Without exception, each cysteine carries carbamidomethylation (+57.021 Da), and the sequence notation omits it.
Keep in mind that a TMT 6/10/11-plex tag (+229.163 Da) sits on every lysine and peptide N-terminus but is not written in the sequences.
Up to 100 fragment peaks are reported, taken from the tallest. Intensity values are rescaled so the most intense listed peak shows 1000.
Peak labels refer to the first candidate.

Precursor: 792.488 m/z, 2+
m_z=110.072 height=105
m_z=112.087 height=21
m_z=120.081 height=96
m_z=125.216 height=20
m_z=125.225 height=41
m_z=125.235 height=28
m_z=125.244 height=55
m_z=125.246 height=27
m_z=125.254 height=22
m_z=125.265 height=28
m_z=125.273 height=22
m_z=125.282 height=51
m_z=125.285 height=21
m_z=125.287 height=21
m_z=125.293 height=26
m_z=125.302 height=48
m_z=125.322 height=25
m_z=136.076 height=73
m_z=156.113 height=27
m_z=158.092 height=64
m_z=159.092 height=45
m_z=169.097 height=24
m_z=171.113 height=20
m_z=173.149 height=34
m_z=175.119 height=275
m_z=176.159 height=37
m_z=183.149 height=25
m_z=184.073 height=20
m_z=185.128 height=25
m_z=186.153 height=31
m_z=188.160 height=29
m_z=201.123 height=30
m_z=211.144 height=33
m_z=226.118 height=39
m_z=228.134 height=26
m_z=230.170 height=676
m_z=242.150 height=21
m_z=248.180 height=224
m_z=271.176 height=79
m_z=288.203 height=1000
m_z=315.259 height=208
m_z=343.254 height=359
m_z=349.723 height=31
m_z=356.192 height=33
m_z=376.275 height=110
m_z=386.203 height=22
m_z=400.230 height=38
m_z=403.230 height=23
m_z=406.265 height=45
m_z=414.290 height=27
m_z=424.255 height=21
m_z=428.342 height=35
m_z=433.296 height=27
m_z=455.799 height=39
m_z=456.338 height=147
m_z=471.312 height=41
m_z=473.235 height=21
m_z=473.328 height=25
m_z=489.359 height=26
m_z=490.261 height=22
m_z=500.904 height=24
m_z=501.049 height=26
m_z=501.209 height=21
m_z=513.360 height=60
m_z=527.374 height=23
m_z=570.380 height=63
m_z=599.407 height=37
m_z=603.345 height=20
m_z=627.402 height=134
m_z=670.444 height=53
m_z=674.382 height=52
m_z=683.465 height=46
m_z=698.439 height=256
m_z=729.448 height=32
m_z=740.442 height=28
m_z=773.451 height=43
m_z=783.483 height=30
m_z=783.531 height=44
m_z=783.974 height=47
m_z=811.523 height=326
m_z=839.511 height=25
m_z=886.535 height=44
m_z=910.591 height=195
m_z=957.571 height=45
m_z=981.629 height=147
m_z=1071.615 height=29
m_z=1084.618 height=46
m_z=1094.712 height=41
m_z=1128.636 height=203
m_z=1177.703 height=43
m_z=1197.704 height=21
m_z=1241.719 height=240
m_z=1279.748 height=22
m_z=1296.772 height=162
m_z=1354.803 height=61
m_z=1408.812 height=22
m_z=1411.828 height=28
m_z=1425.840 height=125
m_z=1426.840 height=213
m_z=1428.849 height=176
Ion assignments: 175.119 (y1); 288.203 (y2); 403.230 (y3); 490.261 (y4); 603.345 (y5); 674.382 (y6); 773.451 (y7); 886.535 (y8); 957.571 (y9); 1071.615 (y10); 1128.636 (y11); 1241.719 (y12); 343.254 (b1); 456.338 (b2); 513.360 (b3); 627.402 (b4); 698.439 (b5); 811.523 (b6); 910.591 (b7); 981.629 (b8); 1094.712 (b9); 1296.772 (b11); 158.092 (y1-NH3); 271.176 (y2-NH3); 386.203 (y3-NH3); 473.235 (y4-NH3); 1279.748 (b11-NH3); 315.259 (a1); 428.342 (a2); 599.407 (a4); 670.444 (a5); 783.531 (a6); 783.483 (precursor-H2O²⁺); 783.974 (precursor-NH3²⁺); 171.113 (internal-LG); 185.128 (internal-AL); 201.123 (internal-LS); 356.192 (internal-LGNA); 112.087 (imm. R-NH3); 230.170 (tag ion)
Potential peptides:
* LLGNALVALSDLR (0.99)
Mods: only the fixed ones
Elemental formula: C68[13C]4H127N18[15N]O20
Share of listed intensity explained: 66%
Backbone bonds with an ion: 12 of 12
Protein's organism: Gadus morhua
Neutral mass: 1582.961 Da
Stretches of unproven order: none

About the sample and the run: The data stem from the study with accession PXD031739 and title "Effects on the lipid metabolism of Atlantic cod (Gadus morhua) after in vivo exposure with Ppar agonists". The sample comes from Gadus morhua. Sample conditions: material: liver. The peptides result from digestion with trypsin. MS instrument: Q Exactive | fragmentation: HCD.